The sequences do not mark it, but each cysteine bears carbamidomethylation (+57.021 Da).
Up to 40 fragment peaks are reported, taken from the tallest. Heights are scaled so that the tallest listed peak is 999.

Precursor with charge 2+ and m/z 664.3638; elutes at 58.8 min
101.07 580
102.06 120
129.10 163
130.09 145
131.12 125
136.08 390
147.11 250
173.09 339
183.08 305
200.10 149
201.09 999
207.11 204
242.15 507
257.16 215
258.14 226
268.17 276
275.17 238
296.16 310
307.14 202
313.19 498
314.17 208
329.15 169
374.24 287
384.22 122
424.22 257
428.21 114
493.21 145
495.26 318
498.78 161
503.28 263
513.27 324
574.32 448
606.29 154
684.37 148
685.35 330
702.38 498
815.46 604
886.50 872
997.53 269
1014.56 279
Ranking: {"EAIQAIQAEVQK": "very strong, 99%"}
Calculated monoisotopic mass: 1326.7143 Da
Precursor error: -1.0 ppm
Bond coverage: 10 of 11
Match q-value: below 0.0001
Source protein: Actinin alpha 4 (actn4, A0A8C4H958)
Position in protein: 583-594
Stretches of unproven order: E1-A2
Peak annotations: y(1) 147.11 | y(2) 275.17 | y(3) 374.24 | y(4) 503.28 | y(5) 574.32 | y(6) 702.38 | y(7) 815.46 | y(8) 886.50 | y(9) 1014.56 | b(2) 201.09 | b(3) 314.17 | b(5) 513.27 | y(1)-H2O 129.10 | y(1)-NH3 130.09 | y(2)-H2O 257.16 | y(2)-NH3 258.14 | y(6)-H2O 684.37 | y(6)-NH3 685.35 | y(9)-NH3 997.53 | y(9)-H2O++ 498.78 | b(2)-H2O 183.08 | b(3)-H2O 296.16 | b(4)-H2O 424.22 | b(5)-H2O 495.26 | a(1) 102.06 | a(2) 173.09 | int QA 200.10 | int IQ 242.15 | int AIQ 313.19 | int QAE 329.15 | int AIQA 384.22 | int QAEV 428.21 | Imm-Q 101.07

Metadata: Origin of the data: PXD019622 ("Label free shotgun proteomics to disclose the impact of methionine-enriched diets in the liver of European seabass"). The biological material was derived from Dicentrarchus labrax. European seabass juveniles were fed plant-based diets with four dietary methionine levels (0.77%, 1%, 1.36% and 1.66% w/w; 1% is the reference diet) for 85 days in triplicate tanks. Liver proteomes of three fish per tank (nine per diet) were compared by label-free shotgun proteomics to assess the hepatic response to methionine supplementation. Recorded for this sample: material: liver; time: 85 days of feeding. The sample was digested using trypsin. Instrument used: Q Exactive.